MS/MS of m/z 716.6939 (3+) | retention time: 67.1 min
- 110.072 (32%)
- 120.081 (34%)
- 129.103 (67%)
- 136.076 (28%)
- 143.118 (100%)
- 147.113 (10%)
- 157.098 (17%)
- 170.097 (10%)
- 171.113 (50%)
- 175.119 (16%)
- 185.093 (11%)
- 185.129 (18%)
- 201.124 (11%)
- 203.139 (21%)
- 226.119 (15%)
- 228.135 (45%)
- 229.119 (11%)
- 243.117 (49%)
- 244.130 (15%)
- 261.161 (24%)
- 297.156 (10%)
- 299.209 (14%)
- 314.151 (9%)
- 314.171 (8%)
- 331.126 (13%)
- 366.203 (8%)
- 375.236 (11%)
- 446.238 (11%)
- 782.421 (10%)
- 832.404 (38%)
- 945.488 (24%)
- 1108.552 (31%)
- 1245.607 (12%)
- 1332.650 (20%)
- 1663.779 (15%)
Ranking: {"AVGVSAPSFSHYYYMILSR": "99%"}
Mods: none; Calculated monoisotopic mass: 2147.0510 Da; Intensity explained: 74%; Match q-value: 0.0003; Species: Equus caballus; Precursor neutral mass: 2147.060 Da; Stretches of unproven order: A1-V2, V4-A6, P7-F9, Y14-I16, L17-S18
Marked peaks:
175.119 y1+
375.236 y3+
782.421 y6+
945.488 y7+
1108.552 y8+
1245.607 y9+
1332.650 y10+
1663.779 y13+
832.404 y13++
171.113 b2+
228.135 b3+
143.118 a2+
129.103 int. VG-CO
157.098 int. VG
185.093 int. PS
201.124 int. LS
226.119 int. GVS-H2O
244.130 int. GVS
110.072 immonium H
120.081 immonium F
136.076 immonium Y

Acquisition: Source organism: Equus caballus. Sample details: material: synovial fluid; digestion: Lys-C then trypsin. Digestion enzyme: trypsin. Source instrument: Q Exactive.